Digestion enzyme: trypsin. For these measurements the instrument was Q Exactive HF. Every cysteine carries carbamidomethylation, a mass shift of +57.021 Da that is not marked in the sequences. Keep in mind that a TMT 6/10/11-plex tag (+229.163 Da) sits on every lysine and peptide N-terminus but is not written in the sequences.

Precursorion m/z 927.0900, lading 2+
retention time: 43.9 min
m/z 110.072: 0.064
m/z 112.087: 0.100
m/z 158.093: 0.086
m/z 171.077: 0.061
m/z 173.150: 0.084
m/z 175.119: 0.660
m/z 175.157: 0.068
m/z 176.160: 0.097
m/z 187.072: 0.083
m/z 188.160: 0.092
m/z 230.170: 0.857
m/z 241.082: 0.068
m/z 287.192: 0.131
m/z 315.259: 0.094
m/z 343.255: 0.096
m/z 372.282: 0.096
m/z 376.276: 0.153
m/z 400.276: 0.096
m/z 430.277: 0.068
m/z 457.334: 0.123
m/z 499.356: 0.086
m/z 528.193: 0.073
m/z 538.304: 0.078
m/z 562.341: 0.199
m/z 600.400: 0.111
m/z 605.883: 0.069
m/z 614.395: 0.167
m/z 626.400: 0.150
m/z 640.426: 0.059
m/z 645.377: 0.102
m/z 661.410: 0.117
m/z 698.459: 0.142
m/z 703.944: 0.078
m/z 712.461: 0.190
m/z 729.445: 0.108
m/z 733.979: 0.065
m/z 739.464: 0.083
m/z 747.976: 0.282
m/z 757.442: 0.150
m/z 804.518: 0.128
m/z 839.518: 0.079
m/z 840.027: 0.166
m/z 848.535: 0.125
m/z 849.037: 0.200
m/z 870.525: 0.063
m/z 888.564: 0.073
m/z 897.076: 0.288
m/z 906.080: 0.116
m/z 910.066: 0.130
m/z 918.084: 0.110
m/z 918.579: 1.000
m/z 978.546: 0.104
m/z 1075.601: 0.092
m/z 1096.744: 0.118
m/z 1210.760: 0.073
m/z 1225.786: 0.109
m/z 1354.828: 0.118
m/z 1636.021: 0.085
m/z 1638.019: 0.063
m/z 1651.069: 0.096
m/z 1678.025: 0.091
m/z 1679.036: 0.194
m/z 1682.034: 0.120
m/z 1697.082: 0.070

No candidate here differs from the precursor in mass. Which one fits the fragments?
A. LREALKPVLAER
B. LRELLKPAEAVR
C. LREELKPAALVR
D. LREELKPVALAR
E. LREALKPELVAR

(D)
Matched fragment ions of the b and y series: 7 for A, 7 for B, 12 for C, 14 for D and 8 for E.

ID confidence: firm, 99%
Peak annotations: 112.087 immonium R-NH3, 158.093 y1-NH3, 175.119 y1, 230.170 cleaved tag, 315.259 a1, 343.255 b1, 430.277 y4, 499.356 b2, 600.400 a3, 605.883 b6-NH3²⁺, 614.395 b6²⁺, 626.400 y6, 703.944 b8-NH3²⁺, 712.461 b8²⁺, 729.445 a4, 739.464 b9-NH3²⁺, 747.976 b9²⁺, 757.442 b4, 804.518 b10²⁺, 870.525 b5, 918.084 prec-H2O²⁺, 918.579 prec-NH3²⁺, 1096.744 y8, 1210.760 b6-NH3, 1225.786 y9, 1354.828 y10